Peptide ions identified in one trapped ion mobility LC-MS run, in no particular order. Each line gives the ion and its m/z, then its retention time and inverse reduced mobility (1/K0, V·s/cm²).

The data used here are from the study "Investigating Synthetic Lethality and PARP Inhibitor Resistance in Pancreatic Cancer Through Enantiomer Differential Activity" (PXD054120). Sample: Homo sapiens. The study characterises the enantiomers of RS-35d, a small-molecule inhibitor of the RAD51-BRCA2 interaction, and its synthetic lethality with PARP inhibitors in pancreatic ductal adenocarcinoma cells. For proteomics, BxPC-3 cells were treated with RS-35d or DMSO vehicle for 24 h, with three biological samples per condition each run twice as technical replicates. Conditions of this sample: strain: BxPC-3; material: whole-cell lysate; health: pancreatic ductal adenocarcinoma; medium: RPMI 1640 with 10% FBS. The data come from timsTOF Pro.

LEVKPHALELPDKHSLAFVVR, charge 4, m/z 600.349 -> 1/K0 0.939, RT 34.7 min
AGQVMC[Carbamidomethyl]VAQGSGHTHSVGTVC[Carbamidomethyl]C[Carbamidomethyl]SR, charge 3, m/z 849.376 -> 1/K0 1.030, RT 19.4 min
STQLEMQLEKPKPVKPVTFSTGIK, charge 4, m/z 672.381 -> 1/K0 0.974, RT 31.8 min
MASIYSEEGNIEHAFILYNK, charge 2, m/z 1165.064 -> 1/K0 1.312, RT 45.0 min
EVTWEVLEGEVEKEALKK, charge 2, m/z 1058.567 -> 1/K0 1.303, RT 43.3 min
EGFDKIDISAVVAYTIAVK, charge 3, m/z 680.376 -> 1/K0 0.952, RT 58.7 min
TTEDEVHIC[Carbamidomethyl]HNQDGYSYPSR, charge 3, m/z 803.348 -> 1/K0 0.951, RT 22.2 min
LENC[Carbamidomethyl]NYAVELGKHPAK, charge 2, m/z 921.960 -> 1/K0 1.123, RT 20.6 min
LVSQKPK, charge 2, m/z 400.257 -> 1/K0 0.769, RT 7.2 min
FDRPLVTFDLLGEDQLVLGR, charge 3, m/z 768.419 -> 1/K0 0.898, RT 58.8 min
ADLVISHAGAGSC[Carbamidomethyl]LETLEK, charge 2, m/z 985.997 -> 1/K0 1.193, RT 33.3 min
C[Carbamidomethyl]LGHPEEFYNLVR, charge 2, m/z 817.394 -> 1/K0 1.062, RT 34.9 min
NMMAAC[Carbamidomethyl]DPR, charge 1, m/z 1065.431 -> 1/K0 1.201, RT 18.4 min
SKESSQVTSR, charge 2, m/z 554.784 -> 1/K0 0.856, RT 7.2 min
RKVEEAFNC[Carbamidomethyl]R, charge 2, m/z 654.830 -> 1/K0 0.934, RT 13.1 min
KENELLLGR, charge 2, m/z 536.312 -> 1/K0 0.868, RT 30.9 min
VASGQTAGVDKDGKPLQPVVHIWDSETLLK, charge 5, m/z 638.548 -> 1/K0 0.984, RT 39.3 min
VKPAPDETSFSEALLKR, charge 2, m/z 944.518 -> 1/K0 1.206, RT 30.2 min
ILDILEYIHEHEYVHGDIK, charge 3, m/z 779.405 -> 1/K0 0.985, RT 44.1 min
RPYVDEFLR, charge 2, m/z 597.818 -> 1/K0 0.918, RT 29.9 min
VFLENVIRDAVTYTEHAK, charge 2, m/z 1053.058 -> 1/K0 1.258, RT 48.0 min
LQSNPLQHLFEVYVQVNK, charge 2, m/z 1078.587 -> 1/K0 1.246, RT 51.4 min
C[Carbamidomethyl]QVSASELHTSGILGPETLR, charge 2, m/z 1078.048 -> 1/K0 1.228, RT 34.6 min
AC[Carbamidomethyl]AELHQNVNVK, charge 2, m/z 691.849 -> 1/K0 0.993, RT 16.0 min
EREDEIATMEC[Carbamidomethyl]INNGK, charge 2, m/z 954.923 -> 1/K0 1.096, RT 26.3 min
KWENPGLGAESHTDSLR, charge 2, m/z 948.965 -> 1/K0 1.123, RT 23.4 min
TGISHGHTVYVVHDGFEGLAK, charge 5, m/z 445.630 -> 1/K0 0.827, RT 26.3 min
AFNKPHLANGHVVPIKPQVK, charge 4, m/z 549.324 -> 1/K0 0.892, RT 21.8 min
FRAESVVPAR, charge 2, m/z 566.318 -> 1/K0 0.891, RT 20.4 min
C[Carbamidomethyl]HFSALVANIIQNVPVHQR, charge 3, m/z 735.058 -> 1/K0 0.994, RT 43.2 min
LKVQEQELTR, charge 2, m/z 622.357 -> 1/K0 0.932, RT 19.0 min
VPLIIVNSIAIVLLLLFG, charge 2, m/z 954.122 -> 1/K0 1.203, RT 59.3 min
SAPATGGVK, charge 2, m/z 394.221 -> 1/K0 0.742, RT 8.3 min
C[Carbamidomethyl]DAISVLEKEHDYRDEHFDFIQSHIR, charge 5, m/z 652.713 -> 1/K0 0.898, RT 36.4 min
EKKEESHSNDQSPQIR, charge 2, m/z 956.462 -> 1/K0 1.093, RT 7.4 min
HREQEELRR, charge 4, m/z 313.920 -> 1/K0 0.659, RT 7.0 min
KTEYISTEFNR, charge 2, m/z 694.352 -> 1/K0 0.976, RT 22.9 min
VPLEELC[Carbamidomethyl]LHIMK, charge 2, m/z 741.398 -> 1/K0 1.027, RT 39.4 min
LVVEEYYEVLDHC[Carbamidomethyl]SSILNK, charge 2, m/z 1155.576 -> 1/K0 1.324, RT 45.8 min
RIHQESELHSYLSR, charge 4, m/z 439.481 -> 1/K0 0.809, RT 18.6 min
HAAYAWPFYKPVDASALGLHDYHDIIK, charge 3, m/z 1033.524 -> 1/K0 1.251, RT 42.9 min
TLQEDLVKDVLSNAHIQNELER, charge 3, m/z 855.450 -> 1/K0 1.031, RT 47.3 min
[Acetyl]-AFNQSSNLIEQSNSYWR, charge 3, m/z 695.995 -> 1/K0 0.864, RT 48.0 min
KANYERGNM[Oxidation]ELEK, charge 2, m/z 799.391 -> 1/K0 1.080, RT 18.8 min
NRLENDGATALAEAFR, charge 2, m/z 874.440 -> 1/K0 1.081, RT 35.3 min
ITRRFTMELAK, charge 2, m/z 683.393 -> 1/K0 0.983, RT 41.1 min
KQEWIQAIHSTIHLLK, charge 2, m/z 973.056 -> 1/K0 1.267, RT 37.1 min
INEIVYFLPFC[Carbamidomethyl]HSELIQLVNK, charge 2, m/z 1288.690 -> 1/K0 1.361, RT 56.3 min
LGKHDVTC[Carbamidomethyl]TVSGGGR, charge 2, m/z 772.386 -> 1/K0 1.015, RT 14.2 min
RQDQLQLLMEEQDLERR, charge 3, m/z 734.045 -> 1/K0 0.961, RT 34.2 min
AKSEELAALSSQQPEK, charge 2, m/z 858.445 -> 1/K0 1.064, RT 21.7 min
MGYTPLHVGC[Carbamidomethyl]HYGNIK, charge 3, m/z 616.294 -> 1/K0 0.890, RT 25.6 min
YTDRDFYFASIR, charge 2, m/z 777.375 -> 1/K0 1.040, RT 34.8 min
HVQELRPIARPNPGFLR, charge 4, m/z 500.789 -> 1/K0 0.846, RT 26.1 min
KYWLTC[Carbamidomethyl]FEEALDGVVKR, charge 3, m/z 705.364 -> 1/K0 0.953, RT 49.7 min